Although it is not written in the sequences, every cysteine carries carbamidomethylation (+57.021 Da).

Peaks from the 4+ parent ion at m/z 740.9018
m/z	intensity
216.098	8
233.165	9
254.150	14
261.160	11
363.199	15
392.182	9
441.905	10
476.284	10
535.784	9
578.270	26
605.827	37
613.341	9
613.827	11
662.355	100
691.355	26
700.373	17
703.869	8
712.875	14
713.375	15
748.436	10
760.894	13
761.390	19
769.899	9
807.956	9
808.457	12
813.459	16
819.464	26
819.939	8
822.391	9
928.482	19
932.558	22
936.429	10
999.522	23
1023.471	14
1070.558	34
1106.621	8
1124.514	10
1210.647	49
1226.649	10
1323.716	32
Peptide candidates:
* SPLISHLALYDIVNTPGVAADLSHISTR (99%)
Chemical formula: C132H214N36O41
Protein: Malate dehydrogenase (NEMVEDRAFT_v1g248519, A7T1J0)
Protein's organism: Nematostella vectensis
Precursor neutral mass: 2959.578 Da
Marked peaks:
y3: 363.199
y4: 476.284
y5: 613.341
y6: 700.373
y7: 813.459
y8: 928.482
y9: 999.522
y10: 1070.558
y10++: 535.784
y12: 1226.649
y12++: 613.827
y13++: 662.355
y13+++: 441.905
y14++: 712.875
y15++: 769.899
b7: 748.436
b8: 819.464
b9: 932.558
b11: 1210.647
b11++: 605.827
y14-H2O++: 703.869
y15-H2O++: 760.894
y15-NH3++: 761.390
int(NT): 216.098
int(PGV): 254.150
int(LYD): 392.182
y14++ 13C: 713.375

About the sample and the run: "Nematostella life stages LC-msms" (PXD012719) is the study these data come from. The sample originates from Nematostella vectensis. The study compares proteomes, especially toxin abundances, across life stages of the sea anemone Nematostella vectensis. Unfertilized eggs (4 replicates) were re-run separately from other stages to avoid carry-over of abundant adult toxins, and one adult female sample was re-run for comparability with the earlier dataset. Proteolysis was carried out with trypsin. Acquisition details: instrument Q Exactive, fragmentation HCD.